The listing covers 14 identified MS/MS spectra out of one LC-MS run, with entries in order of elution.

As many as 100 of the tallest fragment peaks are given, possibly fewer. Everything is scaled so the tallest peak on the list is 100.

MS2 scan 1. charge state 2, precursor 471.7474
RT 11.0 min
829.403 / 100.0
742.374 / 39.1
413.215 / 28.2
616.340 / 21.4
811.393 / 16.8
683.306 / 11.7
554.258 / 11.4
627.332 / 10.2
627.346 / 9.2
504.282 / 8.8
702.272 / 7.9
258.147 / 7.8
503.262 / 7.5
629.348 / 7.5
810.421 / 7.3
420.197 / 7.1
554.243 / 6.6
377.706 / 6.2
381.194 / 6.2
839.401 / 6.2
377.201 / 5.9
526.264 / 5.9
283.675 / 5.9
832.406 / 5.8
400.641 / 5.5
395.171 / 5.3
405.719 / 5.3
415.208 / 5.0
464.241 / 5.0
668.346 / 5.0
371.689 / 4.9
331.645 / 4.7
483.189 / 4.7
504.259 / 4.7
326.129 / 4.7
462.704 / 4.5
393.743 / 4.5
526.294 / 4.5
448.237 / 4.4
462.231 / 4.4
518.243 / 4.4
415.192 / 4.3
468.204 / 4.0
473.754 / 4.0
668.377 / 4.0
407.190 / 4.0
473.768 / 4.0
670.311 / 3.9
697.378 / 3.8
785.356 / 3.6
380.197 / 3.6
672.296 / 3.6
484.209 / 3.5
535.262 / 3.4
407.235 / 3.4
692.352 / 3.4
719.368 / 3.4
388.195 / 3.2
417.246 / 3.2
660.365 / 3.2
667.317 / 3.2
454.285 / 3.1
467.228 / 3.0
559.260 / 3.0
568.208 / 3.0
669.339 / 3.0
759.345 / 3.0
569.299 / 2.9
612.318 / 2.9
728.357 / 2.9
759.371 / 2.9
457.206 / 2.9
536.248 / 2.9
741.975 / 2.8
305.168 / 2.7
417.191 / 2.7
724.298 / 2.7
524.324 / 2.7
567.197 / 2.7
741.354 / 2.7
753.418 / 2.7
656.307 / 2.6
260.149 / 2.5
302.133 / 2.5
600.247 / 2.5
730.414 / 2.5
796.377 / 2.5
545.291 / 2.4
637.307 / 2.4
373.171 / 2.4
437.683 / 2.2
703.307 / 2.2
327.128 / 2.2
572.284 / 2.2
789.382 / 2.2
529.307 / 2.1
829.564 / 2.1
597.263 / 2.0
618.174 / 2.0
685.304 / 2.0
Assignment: ISDTLHEK (99%)
Peak annotations: 829.403 y7, 742.374 y6, 413.215 y3, 811.393 y7-H2O, 627.346 y5, 258.147 y2-H2O, 415.208 y7++, 371.689 y6++, 526.294 y4, 305.168 y5-H2O++, 417.191 b4, 796.377 b7

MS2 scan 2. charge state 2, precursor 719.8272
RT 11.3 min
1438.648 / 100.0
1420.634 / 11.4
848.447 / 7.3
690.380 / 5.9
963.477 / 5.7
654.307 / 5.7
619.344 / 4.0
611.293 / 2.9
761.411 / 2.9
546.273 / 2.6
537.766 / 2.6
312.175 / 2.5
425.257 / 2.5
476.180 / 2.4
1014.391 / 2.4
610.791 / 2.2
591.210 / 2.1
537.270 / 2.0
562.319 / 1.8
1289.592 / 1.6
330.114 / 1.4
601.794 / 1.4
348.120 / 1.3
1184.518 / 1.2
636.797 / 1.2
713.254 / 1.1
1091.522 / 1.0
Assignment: MSEQDSAAGHLHR (99%)
Peak annotations: 1438.648 p, 848.447 y8, 690.380 y6, 963.477 y9, 654.307 y12++, 619.344 y5, 611.293 y11++ 13C, 761.411 y7, 546.273 y10++, 537.766 y10-NH3++, 312.175 y2, 425.257 y3, 476.180 b4, 1014.391 b10, 610.791 y11++, 591.210 b5, 537.270 y10-H2O++, 562.319 y4, 1289.592 y12-H2O, 330.114 b3-H2O, 601.794 y11-H2O++, 348.120 b3, 1091.522 y10

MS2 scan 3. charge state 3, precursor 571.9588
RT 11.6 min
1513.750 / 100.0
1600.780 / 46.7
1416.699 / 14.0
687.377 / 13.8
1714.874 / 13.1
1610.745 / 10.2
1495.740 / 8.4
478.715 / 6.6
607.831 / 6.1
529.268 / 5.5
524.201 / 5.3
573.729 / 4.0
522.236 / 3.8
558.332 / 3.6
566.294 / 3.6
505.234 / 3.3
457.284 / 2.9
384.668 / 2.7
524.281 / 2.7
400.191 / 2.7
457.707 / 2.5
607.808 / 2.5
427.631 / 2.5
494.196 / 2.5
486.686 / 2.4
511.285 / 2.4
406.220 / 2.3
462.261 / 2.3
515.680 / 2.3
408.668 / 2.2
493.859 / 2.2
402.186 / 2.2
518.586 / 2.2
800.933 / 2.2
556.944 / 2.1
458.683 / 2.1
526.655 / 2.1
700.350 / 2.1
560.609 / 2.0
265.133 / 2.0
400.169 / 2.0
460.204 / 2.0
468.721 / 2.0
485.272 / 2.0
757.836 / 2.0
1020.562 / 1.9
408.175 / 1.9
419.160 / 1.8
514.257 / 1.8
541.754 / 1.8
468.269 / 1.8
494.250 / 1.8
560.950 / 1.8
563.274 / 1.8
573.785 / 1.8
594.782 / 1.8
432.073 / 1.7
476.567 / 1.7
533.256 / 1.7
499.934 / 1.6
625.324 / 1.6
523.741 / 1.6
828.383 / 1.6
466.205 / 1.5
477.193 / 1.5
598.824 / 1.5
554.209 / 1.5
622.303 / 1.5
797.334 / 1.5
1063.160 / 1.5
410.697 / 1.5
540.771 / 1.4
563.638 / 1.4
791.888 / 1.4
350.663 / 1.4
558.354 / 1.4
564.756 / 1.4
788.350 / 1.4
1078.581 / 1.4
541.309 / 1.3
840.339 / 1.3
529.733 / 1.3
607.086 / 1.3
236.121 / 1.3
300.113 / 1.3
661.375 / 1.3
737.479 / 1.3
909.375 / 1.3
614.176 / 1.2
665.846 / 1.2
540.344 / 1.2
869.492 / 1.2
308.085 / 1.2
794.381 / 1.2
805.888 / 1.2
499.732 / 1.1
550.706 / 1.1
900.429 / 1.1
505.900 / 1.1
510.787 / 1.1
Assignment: ISPSDHGPHVETGKPR (99%)
Peak annotations: 1513.750 y14, 1600.780 y15, 1416.699 y13, 687.377 y6, 1495.740 y14-H2O, 607.831 y11++, 558.332 y5, 566.294 p-NH3+++, 457.284 y4, 494.196 int(PSDHG), 462.261 y8++, 700.350 y13-NH3++, 1020.562 y9, 514.257 b10++, 598.824 y11-H2O++, 791.888 y15-H2O++, 541.309 y5-NH3, 510.787 y9++

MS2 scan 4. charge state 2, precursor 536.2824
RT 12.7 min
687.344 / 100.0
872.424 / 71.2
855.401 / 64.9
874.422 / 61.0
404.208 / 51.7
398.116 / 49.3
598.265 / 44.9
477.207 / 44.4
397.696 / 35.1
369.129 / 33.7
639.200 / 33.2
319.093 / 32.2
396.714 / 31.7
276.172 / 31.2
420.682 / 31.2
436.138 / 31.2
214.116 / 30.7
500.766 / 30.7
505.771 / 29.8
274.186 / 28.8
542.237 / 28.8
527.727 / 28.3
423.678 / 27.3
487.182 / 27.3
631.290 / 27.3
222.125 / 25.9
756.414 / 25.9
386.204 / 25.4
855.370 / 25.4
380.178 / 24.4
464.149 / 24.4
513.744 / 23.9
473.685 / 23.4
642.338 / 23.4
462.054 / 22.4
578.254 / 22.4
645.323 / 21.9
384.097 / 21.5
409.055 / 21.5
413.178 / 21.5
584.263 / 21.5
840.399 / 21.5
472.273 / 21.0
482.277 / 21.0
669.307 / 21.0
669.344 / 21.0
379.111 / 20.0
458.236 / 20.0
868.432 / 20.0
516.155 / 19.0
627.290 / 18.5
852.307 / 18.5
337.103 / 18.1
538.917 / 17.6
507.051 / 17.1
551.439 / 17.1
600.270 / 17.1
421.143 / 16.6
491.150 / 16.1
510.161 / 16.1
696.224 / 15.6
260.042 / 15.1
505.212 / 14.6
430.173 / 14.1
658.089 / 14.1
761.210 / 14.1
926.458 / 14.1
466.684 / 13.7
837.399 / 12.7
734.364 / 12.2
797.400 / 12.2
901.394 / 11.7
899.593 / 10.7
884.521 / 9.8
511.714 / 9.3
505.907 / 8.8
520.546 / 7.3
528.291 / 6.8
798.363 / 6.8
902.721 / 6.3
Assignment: AKGQPWEAGK (99%)
Peak annotations: 687.344 y6, 872.424 y8, 855.401 y8-NH3, 404.208 y4, 500.766 y9++, 386.204 y4-H2O, 482.277 b5, 669.344 y6-H2O, 868.432 b8, 797.400 b7, 798.363 y7-NH3

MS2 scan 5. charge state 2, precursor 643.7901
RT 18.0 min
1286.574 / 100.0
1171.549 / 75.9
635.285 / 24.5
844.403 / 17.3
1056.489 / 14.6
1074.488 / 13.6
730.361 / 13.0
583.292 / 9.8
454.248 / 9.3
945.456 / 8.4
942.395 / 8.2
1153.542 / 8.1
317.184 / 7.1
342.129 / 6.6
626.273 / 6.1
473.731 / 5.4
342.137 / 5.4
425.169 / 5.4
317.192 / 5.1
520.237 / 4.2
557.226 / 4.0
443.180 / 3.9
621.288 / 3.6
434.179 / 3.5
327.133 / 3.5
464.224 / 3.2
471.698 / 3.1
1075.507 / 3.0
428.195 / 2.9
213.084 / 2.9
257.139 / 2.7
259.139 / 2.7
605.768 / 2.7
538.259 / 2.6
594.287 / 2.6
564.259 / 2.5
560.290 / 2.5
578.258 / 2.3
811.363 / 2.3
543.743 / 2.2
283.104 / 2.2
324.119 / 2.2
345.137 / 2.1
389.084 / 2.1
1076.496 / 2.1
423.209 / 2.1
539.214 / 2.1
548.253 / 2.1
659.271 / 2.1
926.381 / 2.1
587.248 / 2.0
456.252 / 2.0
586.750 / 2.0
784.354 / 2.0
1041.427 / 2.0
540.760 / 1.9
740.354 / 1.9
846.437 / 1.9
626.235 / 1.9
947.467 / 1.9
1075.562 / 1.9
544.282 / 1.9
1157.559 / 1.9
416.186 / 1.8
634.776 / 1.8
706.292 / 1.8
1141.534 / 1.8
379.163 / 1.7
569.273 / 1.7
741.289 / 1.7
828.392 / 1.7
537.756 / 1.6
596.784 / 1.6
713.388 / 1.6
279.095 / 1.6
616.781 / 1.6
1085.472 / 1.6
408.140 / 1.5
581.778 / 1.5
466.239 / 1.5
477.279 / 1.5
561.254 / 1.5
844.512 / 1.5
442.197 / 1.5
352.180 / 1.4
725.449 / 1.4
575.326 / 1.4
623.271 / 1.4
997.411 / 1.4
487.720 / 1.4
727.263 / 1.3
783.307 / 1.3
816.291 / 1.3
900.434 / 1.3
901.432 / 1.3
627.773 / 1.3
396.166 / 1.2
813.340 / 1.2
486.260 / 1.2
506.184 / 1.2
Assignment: DPETNFEHAAR (99%)
Peak annotations: 1286.574 p, 1171.549 y10, 635.285 p-NH3++, 844.403 y7, 1056.489 y9-H2O, 1074.488 y9, 730.361 y6, 583.292 y5, 454.248 y4, 945.456 y8, 1153.542 y10-H2O, 342.129 b3, 425.169 b4-H2O, 317.192 y3, 557.226 b5, 443.180 b4, 464.224 y8-H2O++, 213.084 b2, 324.119 b3-H2O, 345.137 int(ETN), 539.214 b5-H2O, 1041.427 b9, 634.776 p-H2O++, 537.756 y9++, 816.291 b7-NH3

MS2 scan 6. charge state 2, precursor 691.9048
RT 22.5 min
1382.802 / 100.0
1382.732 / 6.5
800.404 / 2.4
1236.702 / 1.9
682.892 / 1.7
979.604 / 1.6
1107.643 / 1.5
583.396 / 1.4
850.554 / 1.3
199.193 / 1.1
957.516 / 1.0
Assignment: LIVTRPAVEAGEK (90%)
Peak annotations: 1382.802 p, 800.404 y8, 1236.702 b12, 682.892 p-H2O++, 979.604 b9, 1107.643 b11, 583.396 b5, 850.554 b8

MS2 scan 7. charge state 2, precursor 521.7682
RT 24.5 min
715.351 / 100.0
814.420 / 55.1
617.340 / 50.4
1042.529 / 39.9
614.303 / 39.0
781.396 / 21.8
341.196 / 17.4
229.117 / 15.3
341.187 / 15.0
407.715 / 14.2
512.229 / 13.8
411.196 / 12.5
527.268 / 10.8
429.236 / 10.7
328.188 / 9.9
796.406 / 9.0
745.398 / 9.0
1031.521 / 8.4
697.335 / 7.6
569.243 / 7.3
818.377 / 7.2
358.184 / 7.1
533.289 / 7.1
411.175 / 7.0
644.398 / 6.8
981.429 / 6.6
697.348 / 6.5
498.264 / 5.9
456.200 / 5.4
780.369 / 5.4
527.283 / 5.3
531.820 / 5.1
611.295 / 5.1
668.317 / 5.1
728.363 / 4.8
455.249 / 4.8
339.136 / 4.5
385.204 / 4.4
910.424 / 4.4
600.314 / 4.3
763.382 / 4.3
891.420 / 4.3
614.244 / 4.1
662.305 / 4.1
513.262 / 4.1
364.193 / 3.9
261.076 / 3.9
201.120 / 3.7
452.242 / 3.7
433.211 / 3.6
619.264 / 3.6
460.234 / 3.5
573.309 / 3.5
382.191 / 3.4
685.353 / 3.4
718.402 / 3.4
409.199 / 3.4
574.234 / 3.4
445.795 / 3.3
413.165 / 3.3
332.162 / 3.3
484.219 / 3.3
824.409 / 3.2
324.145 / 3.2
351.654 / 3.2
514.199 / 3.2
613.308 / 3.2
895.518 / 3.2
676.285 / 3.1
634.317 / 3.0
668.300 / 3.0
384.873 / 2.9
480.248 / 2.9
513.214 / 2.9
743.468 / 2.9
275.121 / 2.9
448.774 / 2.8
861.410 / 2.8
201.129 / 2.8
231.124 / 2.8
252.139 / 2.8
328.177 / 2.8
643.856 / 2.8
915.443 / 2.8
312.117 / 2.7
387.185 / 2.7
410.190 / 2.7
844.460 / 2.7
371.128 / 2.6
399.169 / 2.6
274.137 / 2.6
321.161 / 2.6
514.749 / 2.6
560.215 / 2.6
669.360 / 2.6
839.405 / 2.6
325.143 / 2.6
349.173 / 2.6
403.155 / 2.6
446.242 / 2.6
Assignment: DLVTSWHGK (99%)
Peak annotations: 715.351 y6, 814.420 y7, 1042.529 p, 614.303 y5, 341.196 y3, 229.117 b2, 407.715 y7++, 512.229 int(TSWH), 411.196 b7-H2O++, 527.268 y4, 429.236 b4, 328.188 b3, 796.406 y7-H2O, 697.335 y6-H2O, 358.184 y6++, 411.175 int(SWH), 498.264 b5-H2O, 455.249 y8-H2O++, 513.262 p-NH3++, 201.120 a2, 324.145 int(WH), 839.405 b7, 349.173 y6-H2O++

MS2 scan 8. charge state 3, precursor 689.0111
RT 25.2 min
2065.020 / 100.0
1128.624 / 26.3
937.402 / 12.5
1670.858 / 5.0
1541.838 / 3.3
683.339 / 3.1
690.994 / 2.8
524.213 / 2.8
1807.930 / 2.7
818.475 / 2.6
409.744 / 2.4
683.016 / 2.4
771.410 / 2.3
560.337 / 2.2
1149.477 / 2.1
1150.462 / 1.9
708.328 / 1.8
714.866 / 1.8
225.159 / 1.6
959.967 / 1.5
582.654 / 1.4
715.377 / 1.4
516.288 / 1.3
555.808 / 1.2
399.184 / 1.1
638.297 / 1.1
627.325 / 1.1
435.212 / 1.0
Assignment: DAAHEIANDPDVKEAGTAIK (99%)
Peak annotations: 2065.020 p, 1128.624 y11, 937.402 b9, 1670.858 y16, 1541.838 y15, 683.339 p-NH3+++, 524.213 b5, 1807.930 y17, 683.016 p-H2O+++, 771.410 y15++, 560.337 y6, 1149.477 b11, 708.328 b7, 714.866 y14++, 959.967 b19++, 516.288 y10++, 555.808 y11-H2O++

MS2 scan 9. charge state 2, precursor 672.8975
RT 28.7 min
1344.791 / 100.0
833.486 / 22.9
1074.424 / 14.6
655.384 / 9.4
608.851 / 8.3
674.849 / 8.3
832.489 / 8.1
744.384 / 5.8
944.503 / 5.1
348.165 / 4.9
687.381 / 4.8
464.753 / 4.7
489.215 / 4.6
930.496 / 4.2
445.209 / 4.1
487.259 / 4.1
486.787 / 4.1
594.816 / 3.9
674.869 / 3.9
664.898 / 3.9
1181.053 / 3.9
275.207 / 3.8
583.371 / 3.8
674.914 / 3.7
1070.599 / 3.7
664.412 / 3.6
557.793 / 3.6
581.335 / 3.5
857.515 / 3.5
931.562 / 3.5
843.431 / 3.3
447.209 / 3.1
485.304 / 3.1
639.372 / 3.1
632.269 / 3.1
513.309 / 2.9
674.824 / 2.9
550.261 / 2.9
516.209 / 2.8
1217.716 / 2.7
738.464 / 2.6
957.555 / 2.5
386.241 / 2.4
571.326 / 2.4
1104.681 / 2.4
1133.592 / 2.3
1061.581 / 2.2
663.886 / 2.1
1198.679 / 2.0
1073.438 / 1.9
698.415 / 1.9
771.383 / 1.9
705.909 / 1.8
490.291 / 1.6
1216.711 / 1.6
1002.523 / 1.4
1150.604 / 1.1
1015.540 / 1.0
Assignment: KDGLVPVFVDKK (90%)
Peak annotations: 1344.791 p, 608.851 y11++, 832.489 y7, 275.207 y2, 1070.599 b10, 931.562 y8, 513.309 b5, 663.886 p-H2O++, 1198.679 b11, 1216.711 y11

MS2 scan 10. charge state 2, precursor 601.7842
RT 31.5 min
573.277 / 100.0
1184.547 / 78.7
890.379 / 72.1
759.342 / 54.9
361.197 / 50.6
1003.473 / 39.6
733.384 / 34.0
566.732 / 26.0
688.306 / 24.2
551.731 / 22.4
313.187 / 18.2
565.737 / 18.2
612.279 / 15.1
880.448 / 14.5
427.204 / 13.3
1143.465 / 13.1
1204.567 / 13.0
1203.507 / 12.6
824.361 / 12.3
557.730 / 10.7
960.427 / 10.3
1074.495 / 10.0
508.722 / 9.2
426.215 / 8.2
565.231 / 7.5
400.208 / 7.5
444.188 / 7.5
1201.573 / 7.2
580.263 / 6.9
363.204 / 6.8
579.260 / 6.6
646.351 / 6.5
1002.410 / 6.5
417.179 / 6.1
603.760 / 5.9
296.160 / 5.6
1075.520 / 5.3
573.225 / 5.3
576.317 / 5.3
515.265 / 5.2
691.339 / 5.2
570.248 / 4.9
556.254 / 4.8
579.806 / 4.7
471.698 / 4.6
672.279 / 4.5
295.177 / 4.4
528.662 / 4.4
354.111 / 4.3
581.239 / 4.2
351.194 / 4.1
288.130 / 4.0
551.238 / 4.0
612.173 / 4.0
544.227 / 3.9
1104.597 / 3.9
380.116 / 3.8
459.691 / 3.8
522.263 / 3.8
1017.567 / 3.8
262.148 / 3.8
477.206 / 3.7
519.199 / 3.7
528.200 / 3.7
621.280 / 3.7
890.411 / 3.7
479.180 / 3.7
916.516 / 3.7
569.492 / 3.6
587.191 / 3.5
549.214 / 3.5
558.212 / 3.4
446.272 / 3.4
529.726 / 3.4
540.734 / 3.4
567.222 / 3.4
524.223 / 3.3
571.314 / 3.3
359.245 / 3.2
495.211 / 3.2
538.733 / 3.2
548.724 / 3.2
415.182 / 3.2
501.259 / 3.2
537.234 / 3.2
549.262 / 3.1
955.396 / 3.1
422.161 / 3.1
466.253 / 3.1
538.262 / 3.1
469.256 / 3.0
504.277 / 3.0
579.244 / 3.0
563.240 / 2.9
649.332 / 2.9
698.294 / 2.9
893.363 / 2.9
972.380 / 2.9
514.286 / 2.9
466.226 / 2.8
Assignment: QAIMADPDWR (99%)
Peak annotations: 573.277 y4, 890.379 y7, 759.342 y6, 361.197 y2, 1003.473 y8, 688.306 y5, 313.187 b3, 612.279 b6-H2O, 427.204 b4-NH3, 824.361 b8-H2O, 1074.495 y9, 426.215 b4-H2O, 296.160 b3-NH3, 515.265 b5, 556.254 y4-NH3, 295.177 b3-H2O

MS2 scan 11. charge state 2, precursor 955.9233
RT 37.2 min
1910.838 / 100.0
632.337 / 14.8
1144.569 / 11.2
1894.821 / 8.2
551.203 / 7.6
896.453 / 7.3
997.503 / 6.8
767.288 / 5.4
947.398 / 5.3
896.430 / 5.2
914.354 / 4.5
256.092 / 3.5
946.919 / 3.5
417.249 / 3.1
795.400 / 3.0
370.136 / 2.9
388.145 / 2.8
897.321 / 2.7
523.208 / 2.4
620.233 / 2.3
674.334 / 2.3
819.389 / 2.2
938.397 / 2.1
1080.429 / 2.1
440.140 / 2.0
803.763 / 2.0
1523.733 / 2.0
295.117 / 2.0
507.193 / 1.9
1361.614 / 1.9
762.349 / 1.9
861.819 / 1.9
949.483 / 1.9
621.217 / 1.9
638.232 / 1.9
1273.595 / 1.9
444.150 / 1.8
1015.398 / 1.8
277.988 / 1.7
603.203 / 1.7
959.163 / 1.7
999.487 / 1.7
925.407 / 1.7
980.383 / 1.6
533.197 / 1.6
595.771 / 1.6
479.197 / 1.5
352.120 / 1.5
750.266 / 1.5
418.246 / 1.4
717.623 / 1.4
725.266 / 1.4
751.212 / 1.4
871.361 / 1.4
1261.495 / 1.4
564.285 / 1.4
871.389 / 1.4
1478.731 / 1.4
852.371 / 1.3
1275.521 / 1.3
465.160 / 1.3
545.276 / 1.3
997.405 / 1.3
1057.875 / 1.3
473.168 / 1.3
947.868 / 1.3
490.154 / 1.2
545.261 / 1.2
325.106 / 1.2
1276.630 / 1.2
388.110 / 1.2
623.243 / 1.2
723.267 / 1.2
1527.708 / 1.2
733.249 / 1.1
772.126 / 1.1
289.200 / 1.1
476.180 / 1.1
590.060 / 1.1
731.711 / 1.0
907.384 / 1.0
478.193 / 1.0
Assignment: DGTNYSEFTTYSQELR (99%)
Peak annotations: 1910.838 p, 632.337 y5, 1144.569 y9, 551.203 b5, 896.453 y7, 997.503 y8, 767.288 b7, 947.398 p-NH3++, 914.354 b8, 256.092 b3-H2O, 946.919 p-H2O++, 417.249 y3, 795.400 y6, 370.136 b4-H2O, 388.145 b4, 897.321 b8-NH3, 620.233 b6-H2O, 819.389 y13++, 762.349 y12++, 621.217 b6-NH3, 638.232 b6, 1273.595 y10, 1015.398 b9, 533.197 b5-H2O, 750.266 b7-NH3, 1261.495 b11-H2O, 997.405 b9-H2O

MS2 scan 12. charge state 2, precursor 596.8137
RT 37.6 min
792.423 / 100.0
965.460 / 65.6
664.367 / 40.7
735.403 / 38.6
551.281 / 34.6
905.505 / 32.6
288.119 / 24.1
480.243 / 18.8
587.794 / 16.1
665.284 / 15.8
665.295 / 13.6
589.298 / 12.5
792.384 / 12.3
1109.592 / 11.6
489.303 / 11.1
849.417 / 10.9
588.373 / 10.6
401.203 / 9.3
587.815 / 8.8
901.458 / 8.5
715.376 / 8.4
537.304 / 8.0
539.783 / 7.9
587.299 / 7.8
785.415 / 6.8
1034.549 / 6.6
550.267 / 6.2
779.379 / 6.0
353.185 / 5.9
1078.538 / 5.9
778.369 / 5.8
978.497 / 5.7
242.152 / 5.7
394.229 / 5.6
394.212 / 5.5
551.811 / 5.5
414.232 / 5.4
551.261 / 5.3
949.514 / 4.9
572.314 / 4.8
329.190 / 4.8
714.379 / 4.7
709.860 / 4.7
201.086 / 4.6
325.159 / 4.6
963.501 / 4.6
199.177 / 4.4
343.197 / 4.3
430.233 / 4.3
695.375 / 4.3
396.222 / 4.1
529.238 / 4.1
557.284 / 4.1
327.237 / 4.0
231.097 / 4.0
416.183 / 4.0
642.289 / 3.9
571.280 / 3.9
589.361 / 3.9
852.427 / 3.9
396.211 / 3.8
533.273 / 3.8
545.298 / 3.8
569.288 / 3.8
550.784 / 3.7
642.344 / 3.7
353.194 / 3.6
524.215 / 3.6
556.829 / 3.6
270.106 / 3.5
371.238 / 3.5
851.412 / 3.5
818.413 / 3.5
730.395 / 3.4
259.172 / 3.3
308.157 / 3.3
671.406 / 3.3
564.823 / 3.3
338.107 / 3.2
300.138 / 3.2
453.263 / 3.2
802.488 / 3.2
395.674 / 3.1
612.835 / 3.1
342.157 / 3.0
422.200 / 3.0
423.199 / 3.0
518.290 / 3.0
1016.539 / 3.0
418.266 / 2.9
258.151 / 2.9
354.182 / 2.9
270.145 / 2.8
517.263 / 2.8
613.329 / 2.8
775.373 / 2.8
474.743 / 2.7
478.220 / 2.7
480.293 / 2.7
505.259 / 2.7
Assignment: SAELGALAGFEK (99%)
Peak annotations: 792.423 y8, 664.367 y6, 735.403 y7, 551.281 y5, 905.505 y9, 288.119 b3, 480.243 y4, 401.203 b4, 1034.549 y10, 201.086 int(AE), 695.375 b8-H2O, 533.273 y5-H2O, 642.344 b7, 270.106 b3-H2O, 1016.539 y10-H2O

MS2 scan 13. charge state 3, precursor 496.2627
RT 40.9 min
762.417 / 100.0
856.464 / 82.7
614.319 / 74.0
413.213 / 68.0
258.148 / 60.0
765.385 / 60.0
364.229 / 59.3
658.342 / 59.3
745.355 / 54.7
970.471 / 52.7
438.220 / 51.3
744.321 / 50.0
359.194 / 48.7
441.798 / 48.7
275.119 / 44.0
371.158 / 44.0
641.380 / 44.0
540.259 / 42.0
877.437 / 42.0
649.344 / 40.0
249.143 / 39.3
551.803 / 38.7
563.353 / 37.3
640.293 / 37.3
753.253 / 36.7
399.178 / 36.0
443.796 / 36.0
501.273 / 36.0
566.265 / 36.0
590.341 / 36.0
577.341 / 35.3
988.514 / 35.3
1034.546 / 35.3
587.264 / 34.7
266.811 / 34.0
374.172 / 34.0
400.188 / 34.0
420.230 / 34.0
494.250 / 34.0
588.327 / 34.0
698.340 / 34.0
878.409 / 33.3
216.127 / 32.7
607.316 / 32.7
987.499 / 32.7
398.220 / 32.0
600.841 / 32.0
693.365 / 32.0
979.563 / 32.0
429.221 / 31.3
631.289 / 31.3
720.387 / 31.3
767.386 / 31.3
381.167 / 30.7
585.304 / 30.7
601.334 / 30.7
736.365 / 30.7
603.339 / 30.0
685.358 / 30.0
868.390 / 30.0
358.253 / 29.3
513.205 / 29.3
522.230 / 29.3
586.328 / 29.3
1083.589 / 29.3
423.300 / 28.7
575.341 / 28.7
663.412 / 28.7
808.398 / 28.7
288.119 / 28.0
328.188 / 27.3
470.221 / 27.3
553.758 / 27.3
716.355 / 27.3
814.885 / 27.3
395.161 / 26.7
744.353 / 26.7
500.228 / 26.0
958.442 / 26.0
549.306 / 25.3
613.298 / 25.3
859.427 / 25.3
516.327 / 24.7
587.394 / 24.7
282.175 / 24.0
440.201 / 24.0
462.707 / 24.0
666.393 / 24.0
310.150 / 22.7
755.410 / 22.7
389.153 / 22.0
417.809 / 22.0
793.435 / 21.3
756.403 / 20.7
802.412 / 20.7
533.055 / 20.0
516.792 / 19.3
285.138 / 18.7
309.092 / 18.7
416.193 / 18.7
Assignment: TADVLMTNFHLPK (90%)
Peak annotations: 856.464 y7, 970.471 y8-NH3, 641.380 y5, 649.344 y11-NH3++, 420.230 y7-NH3++, 494.250 y8++, 987.499 y8, 693.365 y12++, 288.119 b3, 613.298 b6-H2O, 755.410 y6

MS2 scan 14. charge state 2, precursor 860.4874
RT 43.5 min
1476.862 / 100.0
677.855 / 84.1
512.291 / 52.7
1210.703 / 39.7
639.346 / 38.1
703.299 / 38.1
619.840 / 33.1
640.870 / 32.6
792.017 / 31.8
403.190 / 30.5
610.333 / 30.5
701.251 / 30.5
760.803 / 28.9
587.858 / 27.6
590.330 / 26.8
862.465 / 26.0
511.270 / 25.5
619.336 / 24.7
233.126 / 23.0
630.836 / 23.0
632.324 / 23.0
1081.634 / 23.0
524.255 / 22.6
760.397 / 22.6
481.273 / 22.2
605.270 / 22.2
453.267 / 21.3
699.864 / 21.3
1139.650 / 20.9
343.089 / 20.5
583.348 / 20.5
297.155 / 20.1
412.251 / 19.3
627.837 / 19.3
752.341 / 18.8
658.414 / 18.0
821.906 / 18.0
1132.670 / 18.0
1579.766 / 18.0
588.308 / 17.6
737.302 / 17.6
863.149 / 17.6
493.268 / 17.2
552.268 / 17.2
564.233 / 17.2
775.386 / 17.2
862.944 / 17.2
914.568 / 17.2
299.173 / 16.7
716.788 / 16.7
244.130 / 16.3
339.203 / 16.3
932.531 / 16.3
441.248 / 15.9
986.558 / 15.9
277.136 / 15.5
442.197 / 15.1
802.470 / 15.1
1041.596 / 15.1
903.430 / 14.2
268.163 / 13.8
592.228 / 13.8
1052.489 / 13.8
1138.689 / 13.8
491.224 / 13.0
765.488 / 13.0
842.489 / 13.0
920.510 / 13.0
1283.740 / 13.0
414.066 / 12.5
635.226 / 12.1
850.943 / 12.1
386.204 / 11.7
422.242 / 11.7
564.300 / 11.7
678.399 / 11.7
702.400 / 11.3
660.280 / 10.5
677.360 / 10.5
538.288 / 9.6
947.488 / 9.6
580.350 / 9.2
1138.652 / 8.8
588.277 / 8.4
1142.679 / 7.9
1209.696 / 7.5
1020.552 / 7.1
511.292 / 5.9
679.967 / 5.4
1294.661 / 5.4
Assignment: TAAPVAAGPALVLASASPR (90%)
Peak annotations: 1476.862 y16, 639.346 b8, 640.870 y14++, 1081.634 y11, 1132.670 b13, 588.308 y6, 493.268 b6-H2O, 244.130 b3, 920.510 b11, 422.242 b5-H2O, 1138.652 y12, 1209.696 y13, 511.292 b6

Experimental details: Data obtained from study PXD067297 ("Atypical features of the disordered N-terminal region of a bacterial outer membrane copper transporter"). Sample organism: Caulobacter vibrioides NA1000. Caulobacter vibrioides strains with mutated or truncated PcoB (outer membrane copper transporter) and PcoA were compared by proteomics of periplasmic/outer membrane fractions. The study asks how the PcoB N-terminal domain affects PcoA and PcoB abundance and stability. Experimental condition: strain: NA1000; medium: PYE. Digestion: trypsin. Run on timsTOF Pro.